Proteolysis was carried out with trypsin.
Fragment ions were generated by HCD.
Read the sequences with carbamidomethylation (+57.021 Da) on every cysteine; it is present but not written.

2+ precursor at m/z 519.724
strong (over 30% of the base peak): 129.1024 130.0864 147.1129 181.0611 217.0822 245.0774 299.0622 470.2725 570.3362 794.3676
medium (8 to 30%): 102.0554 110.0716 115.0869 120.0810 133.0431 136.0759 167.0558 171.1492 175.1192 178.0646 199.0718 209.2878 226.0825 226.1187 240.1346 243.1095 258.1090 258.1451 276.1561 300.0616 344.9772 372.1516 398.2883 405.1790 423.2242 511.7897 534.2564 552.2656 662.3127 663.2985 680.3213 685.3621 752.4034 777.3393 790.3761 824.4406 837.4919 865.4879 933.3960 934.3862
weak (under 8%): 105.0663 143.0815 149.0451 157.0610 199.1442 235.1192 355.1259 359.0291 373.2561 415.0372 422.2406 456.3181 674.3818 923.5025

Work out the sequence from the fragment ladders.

The 2+ precursor at m/z 519.724 corresponds to a neutral mass of 1037.433 Da.

From the C-terminus, the y series, with water plus one proton (19.018) as its origin:
y1 147.1129: +128.0951 = K
y2 276.1561: +129.0432 = tentatively E
y3 423.2242: +147.0681 = F
y4 552.2656: +129.0414 = E
y5 680.3213: +128.0557 = Q
y6 794.3676: +114.0463 = N
Remaining mass between the last y ion and MH+: 244.07 = maybe D + E, or M(+15.99) + P; order not shown

Putting the steps together: <gap 244.07>NQEF<gap 129.0432>K. This is not a full sequence.

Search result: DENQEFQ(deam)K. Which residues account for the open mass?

Gap 244.07 -> DE (244.070)
Gap 129.0432 -> Q(deam) (129.043)
The peptide's calculated mass is 1037.430 Da.

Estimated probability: 99%
Peak identities:
147.1129 y(1) +K
276.1561 y(2) +Q(deam)
423.2242 y(3) +F
552.2656 y(4) +E
680.3213 y(5) +Q
794.3676 y(6) +N
245.0774 b(2) +DE
129.1024 y(1)-H2O
130.0864 y(1)-NH3
258.1451 y(2)-H2O
534.2564 y(4)-H2O
662.3127 y(5)-H2O
663.2985 y(5)-NH3
777.3393 y(6)-NH3
217.0822 a(2)
372.1516 int(ENQ)
405.1790 int(QEF)
102.0554 E immonium
120.0810 F immonium